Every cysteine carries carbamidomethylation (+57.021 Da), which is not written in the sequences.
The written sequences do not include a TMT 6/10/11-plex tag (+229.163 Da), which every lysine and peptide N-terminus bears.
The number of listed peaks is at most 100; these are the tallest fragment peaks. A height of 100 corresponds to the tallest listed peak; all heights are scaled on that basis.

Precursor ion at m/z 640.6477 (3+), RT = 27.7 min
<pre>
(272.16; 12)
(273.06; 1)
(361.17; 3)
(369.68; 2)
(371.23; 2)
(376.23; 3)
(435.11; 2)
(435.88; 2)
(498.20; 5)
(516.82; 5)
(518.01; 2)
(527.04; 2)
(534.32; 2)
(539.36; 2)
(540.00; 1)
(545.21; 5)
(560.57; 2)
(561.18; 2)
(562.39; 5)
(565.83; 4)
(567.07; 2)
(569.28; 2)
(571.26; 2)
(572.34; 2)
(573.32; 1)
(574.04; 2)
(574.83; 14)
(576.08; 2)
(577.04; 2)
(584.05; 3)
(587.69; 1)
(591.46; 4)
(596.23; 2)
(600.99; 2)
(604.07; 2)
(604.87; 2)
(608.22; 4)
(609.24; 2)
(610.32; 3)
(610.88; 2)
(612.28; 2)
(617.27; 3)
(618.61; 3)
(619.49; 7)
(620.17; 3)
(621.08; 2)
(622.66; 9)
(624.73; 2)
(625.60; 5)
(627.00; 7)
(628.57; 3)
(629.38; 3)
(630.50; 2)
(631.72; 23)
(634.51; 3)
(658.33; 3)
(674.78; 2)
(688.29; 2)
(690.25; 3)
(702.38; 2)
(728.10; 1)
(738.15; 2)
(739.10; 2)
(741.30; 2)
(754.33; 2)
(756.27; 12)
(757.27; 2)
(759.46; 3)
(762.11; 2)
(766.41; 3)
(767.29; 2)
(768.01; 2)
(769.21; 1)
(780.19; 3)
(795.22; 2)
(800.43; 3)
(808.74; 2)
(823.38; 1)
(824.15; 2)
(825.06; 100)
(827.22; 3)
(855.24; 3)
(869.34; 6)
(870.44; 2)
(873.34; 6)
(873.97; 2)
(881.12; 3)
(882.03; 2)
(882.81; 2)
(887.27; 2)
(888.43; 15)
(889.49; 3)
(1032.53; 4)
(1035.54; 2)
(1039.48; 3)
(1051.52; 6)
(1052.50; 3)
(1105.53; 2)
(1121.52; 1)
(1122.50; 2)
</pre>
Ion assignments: 631.72 [y10++], 888.43 [b6], 756.27 [y6], 622.66 [y10-H2O++], 1051.52 [b7], 869.34 [y7], 873.34 [b13++], 498.20 [y4], 516.82 [y8++], 545.21 [b3], 1032.53 [y8], 759.46 [b5], 658.33 [b4], 361.17 [y3], 1052.50 [b7 isotope], 889.49 [b6 isotope], 757.27 [y6 isotope]
Best hit: AEDLTEYLEEHGER
Est. probability: 99%
Calculated mass: 1918.9111 Da; Precursor mass error: +5.3 ppm; Share of listed intensity explained: 26%; Bond coverage: 9 of 13; Protein match: UvrABC system protein B (uvrB, P0A8F9); Organism: Escherichia coli; Peptide ends: one end was not made by the enzyme; Stretches of unproven order: A1-D3, G12-E13

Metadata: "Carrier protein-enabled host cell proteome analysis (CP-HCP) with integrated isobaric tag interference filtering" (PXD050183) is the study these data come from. The sample comes from Escherichia coli. Conditions of this sample: strain: DH5-alpha; material: cell lysate digest; medium: LB broth. Digestion enzyme: trypsin. The peptide ions were fragmented by CID; the mass spectrometer was Orbitrap Fusion. Expect fragment mass errors of up to 0.5 m/z.